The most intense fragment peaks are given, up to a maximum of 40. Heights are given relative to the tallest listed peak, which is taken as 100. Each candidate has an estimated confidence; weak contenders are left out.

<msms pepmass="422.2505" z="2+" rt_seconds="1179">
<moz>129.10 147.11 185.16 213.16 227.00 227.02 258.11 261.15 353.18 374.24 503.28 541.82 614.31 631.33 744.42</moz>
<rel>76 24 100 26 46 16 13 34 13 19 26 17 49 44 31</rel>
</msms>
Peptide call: VLQELNK, confident
Chemical formula: C37H66N10O12
Mass error: +0.3 ppm
Intensity explained: 83%
Bonds covered: 6 of 6
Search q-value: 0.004
Protein: Zinc finger and BTB domain-containing protein 48 (ZBTB48, P10074)
Protein positions: 12-18
Taxon: Homo sapiens
Neutral mass: 842.486 Da
Fragment assignments:
- 185.16: a2
- 129.10: y1-H2O
- 614.31: y5-NH3
- 631.33: y5
- 261.15: y2
- 744.42: y6
- 503.28: y4
- 213.16: b2
- 147.11: y1
- 374.24: y3
- 258.11: int QE

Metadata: The analysed material came from Homo sapiens. Recorded for this sample: treatment: bait: KAT6A-TIF2 fusion. The proteins had been digested by trypsin. Instrument: Orbitrap Exploris 480, HCD.